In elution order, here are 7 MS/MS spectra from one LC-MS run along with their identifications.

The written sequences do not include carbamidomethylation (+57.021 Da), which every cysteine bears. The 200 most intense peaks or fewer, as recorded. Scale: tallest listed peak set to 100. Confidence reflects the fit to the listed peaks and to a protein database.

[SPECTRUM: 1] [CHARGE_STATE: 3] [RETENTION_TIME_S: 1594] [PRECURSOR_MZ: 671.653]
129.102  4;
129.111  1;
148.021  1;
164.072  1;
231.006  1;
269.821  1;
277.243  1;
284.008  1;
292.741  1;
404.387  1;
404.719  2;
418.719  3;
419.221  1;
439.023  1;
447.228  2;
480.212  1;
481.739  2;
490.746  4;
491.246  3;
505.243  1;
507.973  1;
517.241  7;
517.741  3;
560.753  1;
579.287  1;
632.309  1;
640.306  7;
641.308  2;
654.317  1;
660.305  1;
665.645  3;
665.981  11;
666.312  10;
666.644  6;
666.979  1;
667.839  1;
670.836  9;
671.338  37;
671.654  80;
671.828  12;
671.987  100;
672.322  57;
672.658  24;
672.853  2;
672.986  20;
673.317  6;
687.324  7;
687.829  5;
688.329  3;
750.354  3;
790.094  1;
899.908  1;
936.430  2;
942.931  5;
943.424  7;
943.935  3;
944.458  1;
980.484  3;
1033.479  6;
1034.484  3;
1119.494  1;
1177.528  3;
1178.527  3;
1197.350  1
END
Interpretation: KSESAHPVGSPGESGTSGWR 90%
Peak labels:
* 418.719 = b8^2
* 419.221 = b8^2 isotope
* 447.228 = b9^2
* 481.739 = b10-18^2
* 490.746 = b10^2
* 491.246 = b10^2 isotope
* 517.241 = y10^2
* 517.741 = y10^2 isotope
* 560.753 = y11^2
* 632.309 = b13^2
* 640.306 = b6
* 641.308 = b6 isotope
* 665.645 = parent-18^3
* 665.981 = parent-17^3
* 666.312 = parent-17^3 isotope
* 666.644 = parent-17^3 2nd isotope
* 666.979 = parent-17^3 3rd isotope
* 671.654 = parent^3
* 671.987 = parent^3 isotope
* 672.322 = parent^3 2nd isotope
* 672.658 = parent^3 3rd isotope
* 687.324 = y14^2
* 687.829 = y14^2 isotope
* 688.329 = y14^2 2nd isotope
* 750.354 = y7
* 936.430 = y9
* 942.931 = y19^2
* 980.484 = b10
* 1033.479 = y10
* 1034.484 = y10 isotope
* 1177.528 = y12
* 1178.527 = y12 isotope

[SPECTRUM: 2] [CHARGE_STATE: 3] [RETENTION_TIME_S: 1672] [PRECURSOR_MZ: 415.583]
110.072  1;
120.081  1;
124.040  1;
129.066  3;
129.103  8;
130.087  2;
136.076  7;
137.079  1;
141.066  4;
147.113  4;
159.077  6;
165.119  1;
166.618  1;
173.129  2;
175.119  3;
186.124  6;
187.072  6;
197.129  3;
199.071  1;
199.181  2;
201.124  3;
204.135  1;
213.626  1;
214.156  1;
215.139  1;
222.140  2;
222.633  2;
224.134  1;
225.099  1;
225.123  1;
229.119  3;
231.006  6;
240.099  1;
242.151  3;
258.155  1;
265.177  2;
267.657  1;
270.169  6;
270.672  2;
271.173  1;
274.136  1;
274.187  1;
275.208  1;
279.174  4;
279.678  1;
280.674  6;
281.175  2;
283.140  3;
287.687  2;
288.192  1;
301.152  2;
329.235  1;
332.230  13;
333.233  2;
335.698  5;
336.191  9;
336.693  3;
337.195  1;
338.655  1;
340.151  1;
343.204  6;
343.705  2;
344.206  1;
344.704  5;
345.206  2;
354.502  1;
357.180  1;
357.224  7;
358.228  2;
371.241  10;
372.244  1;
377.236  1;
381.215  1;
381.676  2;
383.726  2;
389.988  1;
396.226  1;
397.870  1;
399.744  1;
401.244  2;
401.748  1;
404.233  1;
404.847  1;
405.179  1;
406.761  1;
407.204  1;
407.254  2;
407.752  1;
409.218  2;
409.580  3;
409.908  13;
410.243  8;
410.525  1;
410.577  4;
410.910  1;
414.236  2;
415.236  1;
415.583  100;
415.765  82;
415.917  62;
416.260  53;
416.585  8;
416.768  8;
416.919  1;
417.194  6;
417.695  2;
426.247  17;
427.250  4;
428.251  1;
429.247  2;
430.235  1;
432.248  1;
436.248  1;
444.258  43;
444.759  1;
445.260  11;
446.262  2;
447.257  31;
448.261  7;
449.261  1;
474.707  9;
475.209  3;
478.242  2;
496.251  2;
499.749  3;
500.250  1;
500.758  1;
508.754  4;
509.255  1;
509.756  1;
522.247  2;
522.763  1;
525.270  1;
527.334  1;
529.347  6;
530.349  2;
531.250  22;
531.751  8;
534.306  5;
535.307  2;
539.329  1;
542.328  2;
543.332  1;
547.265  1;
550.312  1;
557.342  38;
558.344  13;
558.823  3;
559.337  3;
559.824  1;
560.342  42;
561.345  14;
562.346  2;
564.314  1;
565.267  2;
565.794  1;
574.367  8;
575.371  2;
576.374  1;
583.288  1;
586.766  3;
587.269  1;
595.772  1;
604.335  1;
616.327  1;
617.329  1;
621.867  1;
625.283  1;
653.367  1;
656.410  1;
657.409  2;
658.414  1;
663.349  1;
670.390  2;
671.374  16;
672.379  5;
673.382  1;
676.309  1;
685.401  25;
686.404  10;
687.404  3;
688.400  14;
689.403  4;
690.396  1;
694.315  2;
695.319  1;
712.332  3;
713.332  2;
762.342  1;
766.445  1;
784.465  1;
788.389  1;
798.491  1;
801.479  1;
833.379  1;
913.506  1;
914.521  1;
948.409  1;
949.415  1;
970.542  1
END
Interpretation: RTVSLQIDGKK 98%
Peak labels:
* 129.103 = y1-18
* 130.087 = y1-17
* 147.113 = y1
* 166.618 = y3^2
* 173.129 = internal-TV-28
* 186.124 = internal-GK
* 201.124 = internal-TV
* 213.626 = b4-18^2
* 214.156 = internal-LQ-28
* 222.633 = b4^2
* 224.134 = y4^2
* 229.119 = internal-ID
* 242.151 = internal-LQ
* 258.155 = b2
* 270.169 = b5-18^2
* 270.672 = b5-18^2 isotope
* 271.173 = b5-18^2 2nd isotope
* 275.208 = y2
* 279.174 = b5^2
* 279.678 = b5^2 isotope
* 280.674 = y5^2
* 281.175 = y5^2 isotope
* 301.152 = internal-DGK
* 332.230 = y3
* 333.233 = y3 isotope
* 335.698 = y6-18^2
* 336.191 = y6-17^2
* 336.693 = y6-17^2 isotope
* 337.195 = y6-17^2 2nd isotope
* 343.204 = b6^2
* 343.705 = b6^2 isotope
* 344.206 = b6^2 2nd isotope
* 344.704 = y6^2
* 345.206 = y6^2 isotope
* 357.180 = internal-QID
* 357.224 = b3
* 358.228 = b3 isotope
* 399.744 = b7^2
* 401.244 = y7^2
* 401.748 = y7^2 isotope
* 409.580 = parent-18^3
* 409.908 = parent-17^3
* 410.243 = parent-17^3 isotope
* 410.577 = parent-17^3 2nd isotope
* 410.910 = parent-17^3 3rd isotope
* 414.236 = internal-IDGK
* 415.236 = internal-IDGK isotope
* 415.583 = parent^3
* 415.917 = parent^3 isotope
* 416.260 = a4
* 426.247 = b4-18
* 427.250 = b4-18 isotope
* 428.251 = internal-VSLQ
* 429.247 = y4-18
* 430.235 = y4-17
* 436.248 = y8-17^2
* 444.258 = b4
* 445.260 = b4 isotope
* 446.262 = b4 2nd isotope
* 447.257 = y4
* 448.261 = y4 isotope
* 449.261 = y4 2nd isotope
* 529.347 = a5
* 530.349 = a5 isotope
* 539.329 = b5-18
* 542.328 = y5-18
* 543.332 = y5-18 isotope
* 557.342 = b5
* 558.344 = b5 isotope
* 560.342 = y5
* 561.345 = y5 isotope
* 562.346 = y5 2nd isotope
* 657.409 = a6
* 658.414 = a6 isotope
* 670.390 = y6-18
* 671.374 = y6-17
* 672.379 = y6-17 isotope
* 673.382 = y6-17 2nd isotope
* 685.401 = b6
* 686.404 = b6 isotope
* 687.404 = b6 2nd isotope
* 688.400 = y6
* 689.403 = y6 isotope
* 784.465 = y7-17
* 798.491 = b7
* 801.479 = y7
* 913.506 = b8
* 970.542 = b9

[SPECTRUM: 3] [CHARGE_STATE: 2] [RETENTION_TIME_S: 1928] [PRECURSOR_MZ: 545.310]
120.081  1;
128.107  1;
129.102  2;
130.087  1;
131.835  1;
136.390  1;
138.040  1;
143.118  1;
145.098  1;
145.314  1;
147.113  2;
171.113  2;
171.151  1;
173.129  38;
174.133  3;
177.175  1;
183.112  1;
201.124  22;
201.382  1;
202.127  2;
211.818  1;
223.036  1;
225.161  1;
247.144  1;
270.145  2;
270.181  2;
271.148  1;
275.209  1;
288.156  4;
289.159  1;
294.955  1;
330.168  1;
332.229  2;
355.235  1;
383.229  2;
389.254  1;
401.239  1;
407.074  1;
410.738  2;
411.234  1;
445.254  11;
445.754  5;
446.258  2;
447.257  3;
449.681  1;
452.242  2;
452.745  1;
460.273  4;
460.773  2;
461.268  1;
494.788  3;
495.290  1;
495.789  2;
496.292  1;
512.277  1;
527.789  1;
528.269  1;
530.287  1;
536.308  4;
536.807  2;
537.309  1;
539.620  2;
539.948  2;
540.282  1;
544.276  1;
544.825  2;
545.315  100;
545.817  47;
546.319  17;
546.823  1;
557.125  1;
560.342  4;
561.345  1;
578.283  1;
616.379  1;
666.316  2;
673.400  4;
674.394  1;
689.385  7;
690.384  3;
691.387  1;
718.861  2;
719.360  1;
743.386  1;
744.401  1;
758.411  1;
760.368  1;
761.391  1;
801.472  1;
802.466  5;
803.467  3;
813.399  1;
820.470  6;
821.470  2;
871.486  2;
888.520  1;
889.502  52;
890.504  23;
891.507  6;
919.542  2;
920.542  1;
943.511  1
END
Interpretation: TVSLQ[Deamidated]IDGKK 99%
Peak labels:
* 129.102 = y1-18
* 130.087 = y1-17
* 147.113 = y1
* 173.129 = a2
* 174.133 = a2 isotope
* 183.112 = b2-18
* 201.124 = b2
* 202.127 = b2 isotope
* 270.145 = b3-18
* 271.148 = b3-18 isotope
* 275.209 = y2
* 288.156 = b3
* 289.159 = b3 isotope
* 330.168 = internal-SLQ[Deamidated]
* 332.229 = y3
* 383.229 = b4-18
* 401.239 = b4
* 445.254 = y8^2
* 445.754 = y8^2 isotope
* 446.258 = y8^2 2nd isotope
* 447.257 = y4
* 494.788 = y9^2
* 495.290 = y9^2 isotope
* 512.277 = b5-18
* 530.287 = b5
* 536.308 = parent-18^2
* 536.807 = parent-18^2 isotope
* 537.309 = parent-18^2 2nd isotope
* 545.315 = parent^2
* 545.817 = parent^2 isotope
* 546.319 = parent^2 2nd isotope
* 546.823 = parent^2 3rd isotope
* 560.342 = y5
* 561.345 = y5 isotope
* 689.385 = y6
* 690.384 = y6 isotope
* 691.387 = y6 2nd isotope
* 802.466 = y7
* 803.467 = y7 isotope
* 871.486 = y8-18
* 889.502 = y8
* 890.504 = y8 isotope
* 891.507 = y8 2nd isotope
* 943.511 = b9

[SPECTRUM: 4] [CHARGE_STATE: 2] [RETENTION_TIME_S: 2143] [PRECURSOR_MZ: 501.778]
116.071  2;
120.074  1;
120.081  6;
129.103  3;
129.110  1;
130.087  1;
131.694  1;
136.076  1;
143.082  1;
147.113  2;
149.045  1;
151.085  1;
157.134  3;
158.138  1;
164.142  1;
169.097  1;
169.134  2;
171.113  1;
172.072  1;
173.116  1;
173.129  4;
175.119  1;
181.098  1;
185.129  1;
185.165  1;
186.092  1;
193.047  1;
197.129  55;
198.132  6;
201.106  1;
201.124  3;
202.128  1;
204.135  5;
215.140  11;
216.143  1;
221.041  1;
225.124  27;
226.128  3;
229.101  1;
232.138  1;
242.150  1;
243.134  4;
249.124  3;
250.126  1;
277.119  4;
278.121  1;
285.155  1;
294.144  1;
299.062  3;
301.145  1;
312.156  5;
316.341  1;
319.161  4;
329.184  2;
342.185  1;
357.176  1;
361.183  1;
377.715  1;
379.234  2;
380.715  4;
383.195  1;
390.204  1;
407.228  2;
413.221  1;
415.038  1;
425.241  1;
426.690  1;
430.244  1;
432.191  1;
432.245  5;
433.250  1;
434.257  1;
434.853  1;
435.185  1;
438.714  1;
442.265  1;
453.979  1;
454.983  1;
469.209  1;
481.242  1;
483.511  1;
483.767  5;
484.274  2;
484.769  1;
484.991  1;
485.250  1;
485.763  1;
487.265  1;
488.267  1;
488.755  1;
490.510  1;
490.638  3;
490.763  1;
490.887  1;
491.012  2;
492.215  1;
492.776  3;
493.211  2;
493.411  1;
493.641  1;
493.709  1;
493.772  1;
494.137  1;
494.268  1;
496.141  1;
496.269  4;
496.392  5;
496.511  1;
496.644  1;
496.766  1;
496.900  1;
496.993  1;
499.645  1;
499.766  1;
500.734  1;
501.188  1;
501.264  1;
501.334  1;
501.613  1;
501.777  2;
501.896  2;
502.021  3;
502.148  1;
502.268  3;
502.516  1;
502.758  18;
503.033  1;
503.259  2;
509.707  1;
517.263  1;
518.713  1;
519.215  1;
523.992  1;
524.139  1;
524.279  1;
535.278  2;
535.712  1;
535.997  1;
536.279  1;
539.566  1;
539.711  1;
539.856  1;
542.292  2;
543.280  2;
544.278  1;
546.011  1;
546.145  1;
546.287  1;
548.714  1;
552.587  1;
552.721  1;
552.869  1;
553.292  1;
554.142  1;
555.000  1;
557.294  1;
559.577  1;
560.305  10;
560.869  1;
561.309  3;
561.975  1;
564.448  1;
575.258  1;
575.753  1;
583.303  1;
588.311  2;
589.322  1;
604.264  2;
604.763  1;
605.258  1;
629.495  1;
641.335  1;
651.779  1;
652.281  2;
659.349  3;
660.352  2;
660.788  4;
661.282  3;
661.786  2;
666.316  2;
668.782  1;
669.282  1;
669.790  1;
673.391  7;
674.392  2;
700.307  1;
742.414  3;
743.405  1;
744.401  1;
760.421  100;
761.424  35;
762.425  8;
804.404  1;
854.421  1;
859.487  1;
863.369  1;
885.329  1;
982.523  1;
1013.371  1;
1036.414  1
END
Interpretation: [Acetyl]-TVSLQIDGK 99%
Peak labels:
* 116.071 = a1
* 129.103 = y1-18
* 130.087 = y1-17
* 147.113 = y1
* 173.129 = internal-SL-28
* 201.124 = internal-SL
* 202.128 = internal-SL isotope
* 204.135 = y2
* 215.140 = a2
* 216.143 = a2 isotope
* 225.124 = b2-18
* 226.128 = b2-18 isotope
* 242.150 = internal-LQ
* 243.134 = b2
* 312.156 = b3-18
* 319.161 = y3
* 329.184 = internal-SLQ
* 357.176 = internal-QID
* 380.715 = y7^2
* 425.241 = b4-18
* 432.245 = y4
* 433.250 = y4 isotope
* 434.257 = y4 2nd isotope
* 442.265 = internal-SLQI
* 492.776 = parent-18^2
* 501.777 = parent^2
* 542.292 = y5-18
* 543.280 = y5-17
* 560.305 = y5
* 561.309 = y5 isotope
* 673.391 = y6
* 674.392 = y6 isotope
* 742.414 = y7-18
* 760.421 = y7
* 761.424 = y7 isotope
* 762.425 = y7 2nd isotope
* 859.487 = y8

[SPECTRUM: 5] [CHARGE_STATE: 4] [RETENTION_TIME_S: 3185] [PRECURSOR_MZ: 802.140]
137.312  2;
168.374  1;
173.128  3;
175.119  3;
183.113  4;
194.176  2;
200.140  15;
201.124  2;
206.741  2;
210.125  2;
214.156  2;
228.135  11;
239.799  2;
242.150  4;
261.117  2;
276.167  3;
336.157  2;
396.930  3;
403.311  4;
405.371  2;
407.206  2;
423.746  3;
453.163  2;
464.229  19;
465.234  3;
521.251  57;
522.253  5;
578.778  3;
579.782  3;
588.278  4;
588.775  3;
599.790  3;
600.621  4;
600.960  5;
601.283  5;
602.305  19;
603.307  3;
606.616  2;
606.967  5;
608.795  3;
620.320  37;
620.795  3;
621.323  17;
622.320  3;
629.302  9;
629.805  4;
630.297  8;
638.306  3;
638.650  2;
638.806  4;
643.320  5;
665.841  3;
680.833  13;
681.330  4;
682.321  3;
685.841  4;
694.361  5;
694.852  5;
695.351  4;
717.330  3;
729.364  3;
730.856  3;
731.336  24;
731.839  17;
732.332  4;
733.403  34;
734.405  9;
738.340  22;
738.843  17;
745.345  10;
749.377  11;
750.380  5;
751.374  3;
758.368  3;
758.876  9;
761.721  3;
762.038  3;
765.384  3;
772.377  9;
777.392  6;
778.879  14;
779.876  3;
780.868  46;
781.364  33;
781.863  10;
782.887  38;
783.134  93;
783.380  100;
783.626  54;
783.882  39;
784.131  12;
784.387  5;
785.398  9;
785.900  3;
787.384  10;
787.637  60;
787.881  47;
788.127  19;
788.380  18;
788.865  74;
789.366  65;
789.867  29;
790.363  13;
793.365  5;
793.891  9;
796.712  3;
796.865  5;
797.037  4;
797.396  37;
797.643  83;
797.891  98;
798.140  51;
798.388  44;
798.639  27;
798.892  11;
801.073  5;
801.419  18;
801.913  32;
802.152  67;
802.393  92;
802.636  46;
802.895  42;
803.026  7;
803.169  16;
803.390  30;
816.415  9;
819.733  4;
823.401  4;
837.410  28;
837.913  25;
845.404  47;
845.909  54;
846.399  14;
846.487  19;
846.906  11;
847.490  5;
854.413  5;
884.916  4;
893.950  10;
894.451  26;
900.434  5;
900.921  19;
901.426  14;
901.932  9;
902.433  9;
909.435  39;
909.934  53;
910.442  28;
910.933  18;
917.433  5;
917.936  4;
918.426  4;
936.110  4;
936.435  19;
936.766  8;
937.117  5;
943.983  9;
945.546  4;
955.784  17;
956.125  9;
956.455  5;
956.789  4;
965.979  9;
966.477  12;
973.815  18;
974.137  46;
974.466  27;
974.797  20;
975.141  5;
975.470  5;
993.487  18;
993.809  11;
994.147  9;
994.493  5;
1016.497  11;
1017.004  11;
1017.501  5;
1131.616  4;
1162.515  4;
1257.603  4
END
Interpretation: [Gln->pyro-Glu]-QVISCDKSICTLQITDTTGSHQFPAMQR 90%
Peak labels:
* 175.119 = y1
* 183.113 = a2
* 579.782 = y10^2
* 602.305 = y5
* 603.307 = y5 isotope
* 606.616 = y16^3
* 630.297 = y11^2
* 680.833 = y12^2
* 681.330 = y12^2 isotope
* 731.336 = y19^3
* 738.340 = y13^2
* 738.843 = y13^2 isotope
* 749.377 = y6
* 750.380 = y6 isotope
* 758.876 = b13^2
* 788.865 = y14^2
* 789.366 = y14^2 isotope
* 789.867 = y14^2 2nd isotope
* 790.363 = y14^2 3rd isotope
* 797.643 = parent-18^4
* 797.891 = parent-17^4
* 798.140 = parent-17^4 isotope
* 798.388 = parent-17^4 2nd isotope
* 798.639 = parent-17^4 3rd isotope
* 819.733 = b22^3
* 845.404 = y15^2
* 845.909 = y15^2 isotope
* 900.434 = y16-18^2
* 900.921 = y16-17^2
* 901.426 = y16-17^2 isotope
* 901.932 = y16-17^2 2nd isotope
* 902.433 = y16-17^2 3rd isotope
* 909.435 = y16^2
* 909.934 = y16^2 isotope
* 910.442 = y16^2 2nd isotope
* 965.979 = y17^2
* 966.477 = y17^2 isotope
* 1016.497 = y18^2
* 1017.004 = y18^2 isotope
* 1017.501 = y18^2 2nd isotope

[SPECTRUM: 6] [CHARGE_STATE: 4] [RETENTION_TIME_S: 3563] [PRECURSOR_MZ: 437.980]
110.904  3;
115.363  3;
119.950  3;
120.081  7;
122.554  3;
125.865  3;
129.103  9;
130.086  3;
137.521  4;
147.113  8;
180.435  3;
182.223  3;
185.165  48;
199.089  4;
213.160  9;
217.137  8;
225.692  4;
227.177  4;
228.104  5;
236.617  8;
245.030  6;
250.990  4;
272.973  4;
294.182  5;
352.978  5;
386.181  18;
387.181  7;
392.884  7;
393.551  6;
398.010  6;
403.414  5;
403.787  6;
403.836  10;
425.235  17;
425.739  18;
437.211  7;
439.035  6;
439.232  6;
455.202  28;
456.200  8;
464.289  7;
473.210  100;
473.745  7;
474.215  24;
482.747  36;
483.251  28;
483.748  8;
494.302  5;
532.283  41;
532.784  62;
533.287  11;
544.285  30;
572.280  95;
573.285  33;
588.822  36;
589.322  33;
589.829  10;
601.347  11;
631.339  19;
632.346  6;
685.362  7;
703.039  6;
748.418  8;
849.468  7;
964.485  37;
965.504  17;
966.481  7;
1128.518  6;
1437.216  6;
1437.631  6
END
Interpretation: RNDSVIVDTFHGLFK via the M+1 peak 90%
Peak labels:
* 120.081 = imm. F
* 129.103 = y1-18
* 130.086 = y1-17
* 147.113 = y1
* 185.165 = internal-VI-28
* 213.160 = internal-VI
* 228.104 = b4-18^2
* 294.182 = y2
* 386.181 = b3
* 387.181 = b3 isotope
* 392.884 = y10^3
* 425.235 = y7^2
* 425.739 = y7^2 isotope
* 455.202 = b4-18
* 464.289 = y4
* 473.210 = b4
* 473.745 = y8-18^2
* 474.215 = b4 isotope
* 482.747 = y8^2
* 483.251 = y8^2 isotope
* 532.283 = y9^2
* 532.784 = y9^2 isotope
* 533.287 = y9^2 2nd isotope
* 544.285 = a5
* 572.280 = b5
* 573.285 = b5 isotope
* 588.822 = y10^2
* 589.322 = y10^2 isotope
* 589.829 = y10^2 2nd isotope
* 601.347 = y5
* 685.362 = b6
* 748.418 = y6
* 849.468 = y7
* 964.485 = y8

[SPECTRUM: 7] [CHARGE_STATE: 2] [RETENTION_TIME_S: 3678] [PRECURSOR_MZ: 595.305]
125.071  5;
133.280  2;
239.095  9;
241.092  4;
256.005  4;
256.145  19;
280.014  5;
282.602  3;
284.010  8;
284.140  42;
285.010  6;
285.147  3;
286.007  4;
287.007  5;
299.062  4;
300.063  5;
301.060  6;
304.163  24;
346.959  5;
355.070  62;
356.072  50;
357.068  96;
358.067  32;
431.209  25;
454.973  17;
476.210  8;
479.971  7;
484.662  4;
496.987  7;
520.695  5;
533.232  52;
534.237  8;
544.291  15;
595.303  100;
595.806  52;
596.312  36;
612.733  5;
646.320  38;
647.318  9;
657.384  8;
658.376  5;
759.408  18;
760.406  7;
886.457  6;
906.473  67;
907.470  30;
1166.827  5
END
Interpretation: PWFLLGGDER 99%
Peak labels:
* 256.145 = a2
* 284.140 = b2
* 304.163 = y2
* 431.209 = b3
* 476.210 = y4
* 533.232 = y5
* 534.237 = y5 isotope
* 544.291 = b4
* 595.303 = parent^2
* 595.806 = parent^2 isotope
* 596.312 = parent^2 2nd isotope
* 646.320 = y6
* 647.318 = y6 isotope
* 657.384 = b5
* 759.408 = y7
* 760.406 = y7 isotope
* 886.457 = b8
* 906.473 = y8
* 907.470 = y8 isotope

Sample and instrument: Taxonomy: Homo sapiens. The digestion used trypsin. Fragmentation | HCD.